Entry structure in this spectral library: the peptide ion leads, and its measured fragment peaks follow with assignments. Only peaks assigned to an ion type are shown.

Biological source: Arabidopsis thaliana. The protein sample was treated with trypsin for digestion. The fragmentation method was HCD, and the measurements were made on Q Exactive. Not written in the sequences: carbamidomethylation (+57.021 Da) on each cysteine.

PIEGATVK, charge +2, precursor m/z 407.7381
> 129.103 <57> (y1-H2O)
> 130.087 <38> (y1-NH3)
> 147.113 <60> (y1)
> 183.150 <100> (a2)
> 211.145 <15> (b2)
> 212.103 <9> (int GAT-H2O)
> 230.114 <9> (int GAT)
> 246.181 <18> (y2)
> 258.109 <8> (int EGA)
> 300.156 <7> (int IEG)
> 340.188 <7> (b3)
> 347.229 <13> (y3)
> 359.157 <11> (int EGAT)
> 468.245 <4> (b5)
> 475.289 <17> (y5)
> 551.280 <8> (b6-H2O)
> 586.319 <13> (y6-H2O)
> 604.332 <37> (y6)
> 717.417 <21> (y7)
Reliability: almost certain

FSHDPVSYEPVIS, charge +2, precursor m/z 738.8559
> 102.055 <22> (imm(E))
> 110.072 <12> (imm(H))
> 120.081 <18> (imm(F))
> 136.076 <46> (imm(Y))
> 169.134 <91> (int PV-CO)
> 197.129 <100> (int PV)
> 201.124 <18> (y2-H2O)
> 213.160 <8> (int VI)
> 219.133 <56> (y2)
> 223.108 <20> (int SY-CO)
> 227.103 <32> (int EP)
> 251.104 <12> (int SY)
> 253.093 <22> (int HD)
> 284.160 <7> (int PVS)
> 293.113 <8> (int YE)
> 310.211 <17> (int PVI)
> 340.126 <11> (int SHD)
> 372.167 <10> (b3)
> 380.147 <8> (int SYE)
> 390.167 <16> (int YEP)
> 415.256 <27> (y4)
> 469.183 <8> (b4-H2O)
> 477.197 <10> (int SYEP)
> 487.195 <69> (b4)
> 531.729 <12> (b9²⁺)
> 576.265 <19> (int PVSYE)
> 580.259 <19> (b10²⁺)
> 584.248 <15> (b5)
> 683.317 <45> (b6)
> 752.341 <23> (b7-H2O)
> 770.349 <28> (b7)
> 794.404 <9> (y7)
> 915.395 <19> (b8-H2O)
> 933.416 <33> (b8)
> 1034.456 <10> (a9)
> 1062.457 <76> (b9)
> 1258.569 <9> (b11)
Reliability: almost certain